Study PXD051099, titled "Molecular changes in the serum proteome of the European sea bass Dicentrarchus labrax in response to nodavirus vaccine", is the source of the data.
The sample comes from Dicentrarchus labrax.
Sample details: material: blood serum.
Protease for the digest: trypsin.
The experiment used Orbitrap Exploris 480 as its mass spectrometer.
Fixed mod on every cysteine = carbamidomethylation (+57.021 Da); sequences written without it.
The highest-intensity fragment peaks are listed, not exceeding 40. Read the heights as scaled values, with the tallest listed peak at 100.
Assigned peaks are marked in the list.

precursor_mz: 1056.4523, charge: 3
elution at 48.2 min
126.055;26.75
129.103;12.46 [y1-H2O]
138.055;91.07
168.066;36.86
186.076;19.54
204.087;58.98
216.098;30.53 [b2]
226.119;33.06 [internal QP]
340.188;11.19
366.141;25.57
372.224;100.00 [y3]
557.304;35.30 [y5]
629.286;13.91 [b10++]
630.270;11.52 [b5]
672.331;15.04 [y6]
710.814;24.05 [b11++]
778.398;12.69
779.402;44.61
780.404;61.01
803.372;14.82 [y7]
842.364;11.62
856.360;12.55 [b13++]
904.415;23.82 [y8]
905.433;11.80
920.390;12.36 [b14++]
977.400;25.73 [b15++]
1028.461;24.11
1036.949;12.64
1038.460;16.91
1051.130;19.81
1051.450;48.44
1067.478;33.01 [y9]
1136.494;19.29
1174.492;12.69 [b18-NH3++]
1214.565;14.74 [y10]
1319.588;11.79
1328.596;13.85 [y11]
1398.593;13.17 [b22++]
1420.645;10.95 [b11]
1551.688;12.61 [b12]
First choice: SQYNHNERVEYMCQNFYTMDGQPQK - firm, 99%
Modifications: only the fixed ones; Elemental formula: C134H195N39O45S3; Theoretical neutral mass: 3166.3331 Da; Cleavages seen: 14 of 24; Measured neutral mass: 3166.335 Da; Residues the ladder does not order: S1-Q2, Y3-H5, N6-E10, G21-Q22, P23-K25